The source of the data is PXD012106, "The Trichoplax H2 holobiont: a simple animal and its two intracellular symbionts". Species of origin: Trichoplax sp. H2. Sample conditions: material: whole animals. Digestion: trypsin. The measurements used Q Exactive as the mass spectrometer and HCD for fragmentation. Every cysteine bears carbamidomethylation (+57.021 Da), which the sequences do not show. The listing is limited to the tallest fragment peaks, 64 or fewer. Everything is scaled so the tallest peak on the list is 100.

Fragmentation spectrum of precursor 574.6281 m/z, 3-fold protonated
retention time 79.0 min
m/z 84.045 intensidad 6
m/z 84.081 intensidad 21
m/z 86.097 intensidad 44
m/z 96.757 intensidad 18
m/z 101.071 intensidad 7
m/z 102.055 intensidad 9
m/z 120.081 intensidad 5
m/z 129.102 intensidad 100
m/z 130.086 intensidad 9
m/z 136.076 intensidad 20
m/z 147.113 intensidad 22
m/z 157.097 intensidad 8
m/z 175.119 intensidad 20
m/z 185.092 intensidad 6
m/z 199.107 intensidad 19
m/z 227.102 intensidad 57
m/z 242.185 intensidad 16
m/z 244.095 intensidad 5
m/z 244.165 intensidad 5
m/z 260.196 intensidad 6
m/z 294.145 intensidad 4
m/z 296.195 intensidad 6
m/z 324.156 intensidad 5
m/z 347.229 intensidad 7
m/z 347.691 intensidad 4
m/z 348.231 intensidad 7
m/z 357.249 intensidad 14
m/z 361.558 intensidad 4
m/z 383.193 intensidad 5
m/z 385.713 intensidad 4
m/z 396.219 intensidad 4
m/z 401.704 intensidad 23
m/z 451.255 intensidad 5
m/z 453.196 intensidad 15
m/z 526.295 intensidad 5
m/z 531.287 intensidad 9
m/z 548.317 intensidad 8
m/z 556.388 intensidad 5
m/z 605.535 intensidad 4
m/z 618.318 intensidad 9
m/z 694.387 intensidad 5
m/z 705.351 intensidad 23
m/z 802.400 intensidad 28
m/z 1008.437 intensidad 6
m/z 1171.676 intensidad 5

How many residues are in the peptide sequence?
Residue count: 16.

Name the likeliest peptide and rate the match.
LKPEPEPEPSSGVAER (confidence 0.99)

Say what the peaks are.
175.12 = y1, 531.29 = y5, 618.32 = y6, 705.35 = y7, 802.40 = y8, 401.70 = y8++, 242.19 = b2, 347.69 = b6++, 396.22 = b7++, 451.26 = b4-NH3, 324.16 = int(PEP), 453.20 = int(PEPE), 84.05 = imm. E-H2O, 84.08 = imm. K-NH3, 86.10 = imm. L/I, 102.06 = imm. E

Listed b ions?
b2, b6 and b7.

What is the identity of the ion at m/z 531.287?
That's y5 at m/z 531.287, in other words the last 5 residues (GVAER), charge 1+.

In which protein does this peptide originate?
Calponin-homology (CH) domain-containing protein (TRIADDRAFT_58131, B3S0Y6, Trichoplax adhaerens), residues 964 to 979.